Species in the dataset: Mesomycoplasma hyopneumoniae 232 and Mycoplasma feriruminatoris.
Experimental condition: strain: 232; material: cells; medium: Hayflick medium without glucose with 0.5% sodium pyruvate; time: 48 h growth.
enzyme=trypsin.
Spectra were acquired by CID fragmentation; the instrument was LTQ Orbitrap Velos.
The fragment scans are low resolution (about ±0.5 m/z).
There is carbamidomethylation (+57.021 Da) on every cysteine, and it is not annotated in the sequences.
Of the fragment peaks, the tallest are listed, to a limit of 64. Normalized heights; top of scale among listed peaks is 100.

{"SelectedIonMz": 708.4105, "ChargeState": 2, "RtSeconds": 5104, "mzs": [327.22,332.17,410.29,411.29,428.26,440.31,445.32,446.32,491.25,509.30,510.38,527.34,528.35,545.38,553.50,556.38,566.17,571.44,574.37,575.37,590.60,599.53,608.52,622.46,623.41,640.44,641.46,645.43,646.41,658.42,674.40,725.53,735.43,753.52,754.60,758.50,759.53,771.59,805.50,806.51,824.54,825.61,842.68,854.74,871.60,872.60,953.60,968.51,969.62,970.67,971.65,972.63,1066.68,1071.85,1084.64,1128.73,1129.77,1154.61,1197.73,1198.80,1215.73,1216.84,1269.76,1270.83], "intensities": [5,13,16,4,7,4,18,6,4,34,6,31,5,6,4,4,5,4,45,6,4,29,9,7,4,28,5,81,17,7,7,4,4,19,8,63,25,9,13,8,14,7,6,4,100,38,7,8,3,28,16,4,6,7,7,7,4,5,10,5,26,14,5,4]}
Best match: SISGTVILAELGQK, probability 0.99
Molecular formula: C62H110N16O21
Theoretical neutral mass: 1414.8031 Da
Error: +2.3 ppm
Intensity explained: 78%
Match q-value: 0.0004
Protein: Phosphopentomutase (DeoB, Q601I1)
Residues: 177-190
Observed mass: 1414.806 Da
Fragment matches: y8+ = 871.60 | y6+ = 645.43 | y7+ = 758.50 | y5+ = 574.37 | y8+ M+1 = 872.60 | b6-H2O+ = 527.34 | y12-H2O++ = 599.53 | b7-H2O+ = 640.44 | y9+ = 970.67 | y12+ = 1215.73 | y7+ M+1 = 759.53 | b8-H2O+ = 753.52 | y4+ = 445.32 | y6+ M+1 = 646.41 | b9-H2O+ = 824.54 | y12+ M+1 = 1216.84 | y3+ = 332.17 | y12-H2O+ = 1197.73 | y12++ = 608.52 | b8+ = 771.59 | b8-H2O+ M+1 = 754.60 | b9-H2O+ M+1 = 825.61 | y11+ = 1128.73 | b11+ = 1084.64 | b7+ = 658.42 | y5+ M+1 = 575.37 | b6+ = 545.38 | b5+ = 446.32 | b11-H2O+ = 1066.68 | b9+ = 842.68 | b13+ = 1269.76 | b4-H2O+ = 327.22 | b7-H2O+ M+1 = 641.46 | b13+ M+1 = 1270.83 | y5-H2O+ = 556.38 | y11+ M+1 = 1129.77